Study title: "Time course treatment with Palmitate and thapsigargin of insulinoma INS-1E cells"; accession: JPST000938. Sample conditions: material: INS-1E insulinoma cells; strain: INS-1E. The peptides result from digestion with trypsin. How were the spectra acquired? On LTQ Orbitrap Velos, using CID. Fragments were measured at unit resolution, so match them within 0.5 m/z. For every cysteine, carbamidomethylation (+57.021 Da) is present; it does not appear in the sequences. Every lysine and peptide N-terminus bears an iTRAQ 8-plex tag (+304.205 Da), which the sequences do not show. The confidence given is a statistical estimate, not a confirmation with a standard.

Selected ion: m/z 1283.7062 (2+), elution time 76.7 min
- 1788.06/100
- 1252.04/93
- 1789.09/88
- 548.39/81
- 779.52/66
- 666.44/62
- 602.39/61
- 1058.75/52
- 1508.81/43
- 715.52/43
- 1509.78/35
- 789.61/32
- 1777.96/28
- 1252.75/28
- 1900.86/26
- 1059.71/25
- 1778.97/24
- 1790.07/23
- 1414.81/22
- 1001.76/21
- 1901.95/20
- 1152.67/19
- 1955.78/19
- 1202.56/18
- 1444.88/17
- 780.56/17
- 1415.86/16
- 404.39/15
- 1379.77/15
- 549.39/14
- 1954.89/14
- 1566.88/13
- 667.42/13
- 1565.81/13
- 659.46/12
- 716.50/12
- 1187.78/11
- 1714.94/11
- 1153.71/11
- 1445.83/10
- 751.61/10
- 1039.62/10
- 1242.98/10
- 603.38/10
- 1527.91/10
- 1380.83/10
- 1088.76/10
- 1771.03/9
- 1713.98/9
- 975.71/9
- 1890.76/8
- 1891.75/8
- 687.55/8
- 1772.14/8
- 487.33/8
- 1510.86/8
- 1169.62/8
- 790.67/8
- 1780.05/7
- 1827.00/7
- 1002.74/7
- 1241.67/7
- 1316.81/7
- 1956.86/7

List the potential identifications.
  VM(ox)DIPYLNLEGPDLQPK 0.99

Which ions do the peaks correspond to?
548.39,y2
789.61,y4
1001.76,y6
1058.75,y7
1187.78,y8
1414.81,y10
1527.91,y11
1788.06,y13
404.39,b1
666.44,b3
779.52,b4
1039.62,b6
1152.67,b7
1379.77,b9
1508.81,b10
1565.81,b11
1777.96,b13
659.46,y3-NH3
1169.62,y8-H2O
1771.03,y13-NH3
549.39,y2 iso1
667.42,b3 iso1
780.56,b4 iso1
790.67,y4 iso1
1002.74,y6 iso1
1059.71,y7 iso1
1153.71,b7 iso1
1380.83,b9 iso1
1415.86,y10 iso1
1509.78,b10 iso1
1566.88,b11 iso1
1772.14,y13-NH3 iso1
1778.97,b13 iso1
1789.09,y13 iso1